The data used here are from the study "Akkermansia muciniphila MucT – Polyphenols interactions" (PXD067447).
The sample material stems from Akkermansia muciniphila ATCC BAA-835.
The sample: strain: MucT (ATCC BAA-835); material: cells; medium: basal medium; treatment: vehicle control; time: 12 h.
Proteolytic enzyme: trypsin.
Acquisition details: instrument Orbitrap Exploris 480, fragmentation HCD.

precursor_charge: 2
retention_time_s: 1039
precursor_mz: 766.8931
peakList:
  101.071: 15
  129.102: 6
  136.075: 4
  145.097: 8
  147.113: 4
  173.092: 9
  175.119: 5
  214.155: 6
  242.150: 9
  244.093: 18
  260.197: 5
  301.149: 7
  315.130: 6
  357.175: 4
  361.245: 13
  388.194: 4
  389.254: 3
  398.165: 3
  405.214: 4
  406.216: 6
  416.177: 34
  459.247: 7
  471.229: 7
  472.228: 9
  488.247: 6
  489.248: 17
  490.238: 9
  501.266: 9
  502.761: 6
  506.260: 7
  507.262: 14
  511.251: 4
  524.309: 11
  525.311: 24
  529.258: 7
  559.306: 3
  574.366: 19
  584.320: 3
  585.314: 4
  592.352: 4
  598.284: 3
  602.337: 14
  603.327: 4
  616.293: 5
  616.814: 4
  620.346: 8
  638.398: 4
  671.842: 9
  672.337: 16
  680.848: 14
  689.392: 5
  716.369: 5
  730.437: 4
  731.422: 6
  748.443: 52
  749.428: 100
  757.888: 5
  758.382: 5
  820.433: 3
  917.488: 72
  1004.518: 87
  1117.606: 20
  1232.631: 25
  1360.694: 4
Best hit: TAQDISPMDGKTLR (very strong)
PTMs: none
Elemental formula: C63H109N19O23S
Theoretical neutral mass: 1531.7664 Da
Precursor error: +3.4 ppm
Bond coverage: 11 of 13
Protein: Cysteine--tRNA ligase (cysS, B2UQX2)
Order not shown by the fragments: G10-K11, T12-L13
Annotated peaks: {"y9": 1004.518, "y8": 917.488, "b4": 416.177, "y11": 1232.631, "y10": 1117.606, "y5": 574.366, "int QD": 244.093, "y12-NH3++": 672.337, "immonium Q": 101.071, "y12++": 680.848, "y12-H2O++": 671.842, "a5": 501.266, "b2": 173.092, "a2": 145.097, "y8++": 459.247, "b3": 301.149, "b5": 529.258, "y9++": 502.761, "int AQD": 315.130, "parent-NH3++": 758.382, "parent-H2O++": 757.888, "b6": 616.293, "y1": 175.119, "y6": 689.392, "y13++": 716.369, "y12": 1360.694, "y11++": 616.814, "int QDI": 357.175, "b5-H2O": 511.251, "y3": 389.254, "y7": 820.433, "y10++": 559.306, "b4-H2O": 398.165, "b6-H2O": 598.284}